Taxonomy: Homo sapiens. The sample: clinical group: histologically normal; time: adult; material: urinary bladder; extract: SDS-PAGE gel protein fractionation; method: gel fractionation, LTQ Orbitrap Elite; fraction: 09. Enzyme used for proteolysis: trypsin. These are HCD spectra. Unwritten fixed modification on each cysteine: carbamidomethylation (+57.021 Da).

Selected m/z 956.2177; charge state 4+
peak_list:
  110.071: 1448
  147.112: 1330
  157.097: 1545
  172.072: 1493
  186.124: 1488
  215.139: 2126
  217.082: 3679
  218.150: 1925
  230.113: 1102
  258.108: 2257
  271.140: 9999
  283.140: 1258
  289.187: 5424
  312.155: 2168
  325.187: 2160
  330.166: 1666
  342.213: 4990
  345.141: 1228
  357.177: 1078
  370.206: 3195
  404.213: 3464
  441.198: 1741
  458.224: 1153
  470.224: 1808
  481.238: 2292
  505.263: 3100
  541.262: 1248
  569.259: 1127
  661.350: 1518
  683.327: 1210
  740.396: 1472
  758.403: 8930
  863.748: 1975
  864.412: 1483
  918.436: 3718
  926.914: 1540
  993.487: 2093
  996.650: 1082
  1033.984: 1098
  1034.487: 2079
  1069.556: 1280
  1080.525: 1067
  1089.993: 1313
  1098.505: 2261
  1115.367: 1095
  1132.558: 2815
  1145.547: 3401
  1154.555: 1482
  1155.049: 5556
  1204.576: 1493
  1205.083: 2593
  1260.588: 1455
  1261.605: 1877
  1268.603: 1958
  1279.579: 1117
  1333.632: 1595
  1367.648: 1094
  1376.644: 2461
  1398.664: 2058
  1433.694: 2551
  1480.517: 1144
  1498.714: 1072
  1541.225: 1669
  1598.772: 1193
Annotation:
ion	m/z
y1+	147.112
y2+	218.150
y3+	289.187
y4+	404.213
y5+	505.263
y7+	661.350
y8+	758.403
y9+	918.436
y11+	1132.558
y12+	1261.605
y13+	1398.664
y17++	926.914
y19++	1033.984
y20++	1098.505
y21++	1155.049
y22++	1204.576
y23++	1268.603
y25++	1376.644
y28++	1541.225
b2+	157.097
b3+	271.140
b4+	370.206
b7+	740.396
b10+	1069.556
y20-NH3++	1089.993
y25-H2O++	1367.648
b5-NH3+	481.238
a4+	342.213
int(GN)	172.072
int(TL)	215.139
int(SE)	217.082
int(QE-CO)	230.113
int(QE)	258.108
int(ELS-H2O)	312.155
int(ELS)	330.166
int(SEQ)	345.141
int(VQE)	357.177
int(QELS)	458.224
int(PGVTD)	470.224
int(PGVTDA)	541.262
imm(H)	110.071
y19++ isotope	1034.487
y22++ isotope	1205.083
First choice: VGNVQELSELSEQVLETLHDAMHETLCPGVTDAAK at M+1, probability 90%
Formula: C161H262N44O59S2 | Calculated monoisotopic mass: 3819.8295 Da | Intensity explained: 77% | Cleavages seen: 22 of 34 | Protein match: Collagen alpha-3(VI) chain (COL6A3, P12111)